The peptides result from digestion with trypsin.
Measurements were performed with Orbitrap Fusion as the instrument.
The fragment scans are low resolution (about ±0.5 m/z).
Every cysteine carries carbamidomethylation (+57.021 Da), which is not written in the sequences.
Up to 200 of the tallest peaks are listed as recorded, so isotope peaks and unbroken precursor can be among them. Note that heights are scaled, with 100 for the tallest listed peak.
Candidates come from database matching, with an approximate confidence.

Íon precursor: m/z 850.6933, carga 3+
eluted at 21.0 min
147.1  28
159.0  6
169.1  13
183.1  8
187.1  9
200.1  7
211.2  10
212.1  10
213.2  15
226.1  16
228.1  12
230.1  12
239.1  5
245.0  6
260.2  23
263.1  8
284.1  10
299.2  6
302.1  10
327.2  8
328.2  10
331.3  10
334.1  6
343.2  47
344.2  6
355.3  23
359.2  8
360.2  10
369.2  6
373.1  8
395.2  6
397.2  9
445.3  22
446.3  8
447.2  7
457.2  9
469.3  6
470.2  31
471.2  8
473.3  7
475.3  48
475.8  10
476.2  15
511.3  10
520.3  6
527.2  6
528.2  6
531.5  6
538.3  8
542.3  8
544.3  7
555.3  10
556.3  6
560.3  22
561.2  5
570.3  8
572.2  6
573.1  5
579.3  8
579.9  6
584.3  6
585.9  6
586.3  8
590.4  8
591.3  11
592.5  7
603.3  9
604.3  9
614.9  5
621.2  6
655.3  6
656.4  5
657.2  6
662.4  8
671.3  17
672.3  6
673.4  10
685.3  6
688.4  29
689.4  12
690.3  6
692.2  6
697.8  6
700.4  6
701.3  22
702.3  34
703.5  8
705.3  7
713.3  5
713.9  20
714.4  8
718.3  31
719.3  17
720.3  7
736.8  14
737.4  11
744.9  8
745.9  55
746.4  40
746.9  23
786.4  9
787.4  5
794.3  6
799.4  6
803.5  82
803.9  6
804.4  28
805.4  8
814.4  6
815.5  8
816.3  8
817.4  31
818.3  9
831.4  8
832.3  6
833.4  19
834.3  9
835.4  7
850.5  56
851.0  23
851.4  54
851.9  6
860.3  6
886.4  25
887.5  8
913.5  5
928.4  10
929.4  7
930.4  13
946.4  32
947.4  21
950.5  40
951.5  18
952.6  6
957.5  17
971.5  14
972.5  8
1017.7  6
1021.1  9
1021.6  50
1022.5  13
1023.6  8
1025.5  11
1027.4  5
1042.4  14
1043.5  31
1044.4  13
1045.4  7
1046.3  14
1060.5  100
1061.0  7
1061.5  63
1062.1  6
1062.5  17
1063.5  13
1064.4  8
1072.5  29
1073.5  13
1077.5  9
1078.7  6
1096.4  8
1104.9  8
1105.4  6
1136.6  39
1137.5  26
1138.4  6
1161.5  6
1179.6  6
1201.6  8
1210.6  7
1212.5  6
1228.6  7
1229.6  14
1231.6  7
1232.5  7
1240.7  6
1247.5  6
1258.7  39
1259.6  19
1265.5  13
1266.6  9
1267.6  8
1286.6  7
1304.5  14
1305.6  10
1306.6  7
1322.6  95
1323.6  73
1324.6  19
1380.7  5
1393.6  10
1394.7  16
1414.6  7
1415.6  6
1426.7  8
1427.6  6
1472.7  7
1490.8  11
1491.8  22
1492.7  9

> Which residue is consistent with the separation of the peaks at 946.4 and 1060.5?
gap=114.1; residue=asparagine (N); residue mass=114.0

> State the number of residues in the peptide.
Peptide length = 23 residues.

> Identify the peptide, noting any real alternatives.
{"INDPDFDENPAGEDAM(+15.99)DQDNALK": "near certain, 99%"}

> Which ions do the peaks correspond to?
y(1) = 147.1, y(2) = 260.2, y(3) = 331.3, y(4) = 445.3, y(5) = 560.3, y(6) = 688.4, y(7) = 803.5, y(8) = 950.5, y(8)++ = 475.8, y(9) = 1021.6, y(9)++ = 511.3, y(10) = 1136.6, y(11) = 1265.5, y(12) = 1322.6, y(13) = 1393.6, y(14) = 1490.8, y(14)++ = 745.9, b(2) = 228.1, b(3) = 343.2, b(5) = 555.3, b(6) = 702.3, b(7) = 817.4, b(8) = 946.4, b(9) = 1060.5, b(11) = 1228.6, b(11)++ = 614.9, b(13) = 1414.6, y(5)-H2O = 542.3, y(7)-NH3 = 786.4, b(2)-NH3 = 211.2, b(5)-NH3 = 538.3, b(6)-NH3 = 685.3, b(7)-H2O = 799.4, b(8)-H2O = 928.4, y(4) iso1 = 446.3, y(5) iso1 = 561.2, y(6) iso1 = 689.4, y(7)-NH3 iso1 = 787.4, b(7) iso1 = 818.3, b(8) iso1 = 947.4, y(8) iso1 = 951.5, y(9) iso1 = 1022.5, y(10) iso1 = 1137.5, y(11) iso1 = 1266.6, y(12) iso1 = 1323.6, b(13) iso1 = 1415.6

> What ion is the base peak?
The identity of the m/z 1060.5 peak is b(9): the first 9 residues (INDPDFDEN), charge 1+.

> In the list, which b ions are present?
b2, b3, b5, b6, b7, b8, b9, b11 and b13.

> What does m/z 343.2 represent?
The annotation at m/z 343.2 is b(3), which stands for the first 3 residues (IND), charge 1+.